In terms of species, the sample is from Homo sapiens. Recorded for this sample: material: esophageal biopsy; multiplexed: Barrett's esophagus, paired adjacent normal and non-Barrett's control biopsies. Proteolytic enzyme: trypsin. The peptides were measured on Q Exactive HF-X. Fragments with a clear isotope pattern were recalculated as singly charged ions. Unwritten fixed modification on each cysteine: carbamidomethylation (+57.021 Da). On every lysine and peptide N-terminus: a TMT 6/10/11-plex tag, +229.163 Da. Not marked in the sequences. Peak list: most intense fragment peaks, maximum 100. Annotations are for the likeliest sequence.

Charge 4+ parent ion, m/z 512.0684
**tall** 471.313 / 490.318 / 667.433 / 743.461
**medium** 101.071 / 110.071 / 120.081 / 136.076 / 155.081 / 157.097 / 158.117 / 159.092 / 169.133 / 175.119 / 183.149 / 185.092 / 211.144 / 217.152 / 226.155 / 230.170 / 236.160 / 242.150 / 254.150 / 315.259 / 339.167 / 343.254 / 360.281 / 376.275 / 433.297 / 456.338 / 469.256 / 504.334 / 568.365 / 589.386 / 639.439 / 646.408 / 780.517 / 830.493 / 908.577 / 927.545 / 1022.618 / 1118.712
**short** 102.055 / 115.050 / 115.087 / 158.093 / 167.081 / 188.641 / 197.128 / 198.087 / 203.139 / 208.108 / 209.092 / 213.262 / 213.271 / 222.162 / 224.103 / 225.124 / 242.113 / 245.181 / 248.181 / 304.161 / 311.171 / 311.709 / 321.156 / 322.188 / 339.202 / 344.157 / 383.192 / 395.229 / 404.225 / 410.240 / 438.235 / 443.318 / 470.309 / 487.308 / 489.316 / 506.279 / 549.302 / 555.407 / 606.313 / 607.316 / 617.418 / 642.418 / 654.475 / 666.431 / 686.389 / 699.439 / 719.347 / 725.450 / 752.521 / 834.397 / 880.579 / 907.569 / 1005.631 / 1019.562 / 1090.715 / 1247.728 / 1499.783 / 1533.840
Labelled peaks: 101.071 immonium Q, 115.050 internal GG, 155.081 internal PG, 157.097 internal GV, 167.081 internal PS-H2O, 169.133 internal PV-CO, 183.149 internal PL-CO, 185.092 internal PS, 188.641 y1++, 197.128 internal PV, 211.144 internal PL, 217.152 y2++, 224.103 internal SPG-H2O, 230.170 whole tag, 242.113 internal SPG, 242.150 internal LQ, 254.150 internal PGV, 311.171 internal PGVG, 315.259 a1, 339.167 internal PSPG, 339.202 internal LQP, 343.254 b1, 376.275 y1, 395.229 internal PLPS, 433.297 y2, 438.235 internal PSPGV, 443.318 a2, 471.313 b2, 490.318 y3, 549.302 internal PLPSPG, 568.365 b3, 589.386 y4, 639.439 a4, 646.408 y5, 667.433 b4, 743.461 y6, 752.521 a5, 780.517 b5, 830.493 y7, 880.579 a6, 908.577 b6, 927.545 y8, 1005.631 b7, 1022.618 y9-H2O, 1090.715 a8, 1118.712 b8, 1247.728 y11-H2O
Likeliest peptide: LQPVLQPLPSPGVGGK (prob. 99%)
Modifications: only the fixed ones
Theoretical neutral mass: 2044.2450 Da
Intensity explained: 79%
Bond coverage: 15 of 15
Protein: Collagen alpha-3(VI) chain (COL6A3, P12111)
Neutral mass: 2044.244 Da
Residues whose order the peaks leave open: none